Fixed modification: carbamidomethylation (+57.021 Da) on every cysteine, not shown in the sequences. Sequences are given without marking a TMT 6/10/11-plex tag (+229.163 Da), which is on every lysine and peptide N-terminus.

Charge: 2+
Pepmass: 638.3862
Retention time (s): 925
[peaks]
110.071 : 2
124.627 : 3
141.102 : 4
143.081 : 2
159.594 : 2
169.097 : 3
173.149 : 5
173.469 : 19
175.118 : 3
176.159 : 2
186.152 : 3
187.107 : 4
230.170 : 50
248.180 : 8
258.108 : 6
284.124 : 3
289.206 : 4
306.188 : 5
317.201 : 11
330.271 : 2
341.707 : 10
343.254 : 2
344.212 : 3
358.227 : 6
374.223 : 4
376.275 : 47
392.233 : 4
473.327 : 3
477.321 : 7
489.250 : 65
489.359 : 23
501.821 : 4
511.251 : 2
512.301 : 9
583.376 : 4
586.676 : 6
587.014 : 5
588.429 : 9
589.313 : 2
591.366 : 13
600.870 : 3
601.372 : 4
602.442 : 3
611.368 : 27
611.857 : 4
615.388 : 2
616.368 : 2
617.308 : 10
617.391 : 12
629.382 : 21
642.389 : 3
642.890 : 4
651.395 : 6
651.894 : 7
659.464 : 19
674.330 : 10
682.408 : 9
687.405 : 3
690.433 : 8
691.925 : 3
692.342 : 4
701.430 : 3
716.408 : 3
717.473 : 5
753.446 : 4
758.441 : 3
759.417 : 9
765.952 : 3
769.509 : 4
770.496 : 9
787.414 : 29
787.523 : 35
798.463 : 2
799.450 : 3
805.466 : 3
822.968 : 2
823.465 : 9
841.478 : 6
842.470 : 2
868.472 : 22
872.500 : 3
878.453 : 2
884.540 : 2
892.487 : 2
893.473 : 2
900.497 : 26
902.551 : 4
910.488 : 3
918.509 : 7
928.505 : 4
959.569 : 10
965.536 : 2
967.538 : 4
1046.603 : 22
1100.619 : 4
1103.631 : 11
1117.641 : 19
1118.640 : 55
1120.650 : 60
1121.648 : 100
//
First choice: SGDQGLIK
Match confidence: confident, 99%
Modifications: only the fixed ones; Formula: C50[13C]8H100N12[15N]2O17; Calculated mass: 1274.7600 Da; Cleavages seen: 7 of 7; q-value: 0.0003; From protein: Nucleolar protein 16 (CTHT_0029200, G0S832); Location: 84-91; Neutral mass: 1274.758 Da
Peak identities: 230.170 is intact tag | 289.206 is a(1) | 317.201 is b(1) | 374.223 is b(2) | 376.275 is y(1) | 489.250 is b(3) | 489.359 is y(2) | 589.313 is a(4) | 602.442 is y(3) | 617.308 is b(4) | 629.382 is precursor-H2O++ | 659.464 is y(4) | 674.330 is b(5) | 759.417 is a(6) | 770.496 is y(5)-NH3 | 787.414 is b(6) | 787.523 is y(5) | 872.500 is a(7) | 884.540 is y(6)-H2O | 900.497 is b(7) | 902.551 is y(6) | 959.569 is y(7)

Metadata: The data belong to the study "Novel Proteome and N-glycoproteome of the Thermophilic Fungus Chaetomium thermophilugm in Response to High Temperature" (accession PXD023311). Source organism: Thermochaetoides thermophila. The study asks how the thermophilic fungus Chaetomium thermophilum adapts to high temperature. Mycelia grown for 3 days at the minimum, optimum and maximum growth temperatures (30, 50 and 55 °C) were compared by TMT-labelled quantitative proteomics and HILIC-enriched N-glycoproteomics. Digested with trypsin. Tandem mass spectra were obtained on Q Exactive Plus by means of HCD fragmentation.